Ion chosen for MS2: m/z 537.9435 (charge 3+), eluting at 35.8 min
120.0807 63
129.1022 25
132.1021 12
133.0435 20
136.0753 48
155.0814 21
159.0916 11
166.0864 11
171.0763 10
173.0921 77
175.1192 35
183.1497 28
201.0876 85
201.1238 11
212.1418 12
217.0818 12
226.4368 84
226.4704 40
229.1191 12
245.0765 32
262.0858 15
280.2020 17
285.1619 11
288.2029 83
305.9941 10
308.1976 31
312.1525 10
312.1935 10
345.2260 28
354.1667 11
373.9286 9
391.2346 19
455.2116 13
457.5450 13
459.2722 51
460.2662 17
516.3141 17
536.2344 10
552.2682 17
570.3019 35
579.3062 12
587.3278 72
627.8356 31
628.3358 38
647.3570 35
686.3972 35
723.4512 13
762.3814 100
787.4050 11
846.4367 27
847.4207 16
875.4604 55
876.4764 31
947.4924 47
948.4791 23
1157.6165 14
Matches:
* EDIPPITC[Carbamidomethyl]VQNGLR 99%
Molecular formula: C68H114N20O23S; Monoisotopic mass: 1610.8086 Da; Cleavages seen: 11 of 13; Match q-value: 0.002; Source protein: Collagen alpha-1(I) chain (COL1A1, P02452); Protein's organism: Homo sapiens
Annotation: 175.1192: y1 +R, 288.2029: y2 +L, 345.2260: y3 +G, 459.2722: y4 +N, 587.3278: y5 +Q, 686.3972: y6 +V, 846.4367: y7 +C[Carbamidomethyl], 1157.6165: y10 +PIT, 579.3062: y10^2+, 627.8356: y11^2+ +P, 245.0765: b2 +ED, 455.2116: b4 +IP, 552.2682: b5 +P, 570.3019: y5-17, 217.0818: a2, 308.1976: int(IPP), 312.1935: int(PIT), 133.0435: imm C(cam), 628.3358: y11^2+ iso1

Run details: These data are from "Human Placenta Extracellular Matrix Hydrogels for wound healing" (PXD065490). Species: Homo sapiens. Experimental condition: material: decellularized placental extracellular matrix. Peptides were produced with trypsin as the protease. Instrument | Orbitrap Exploris 480.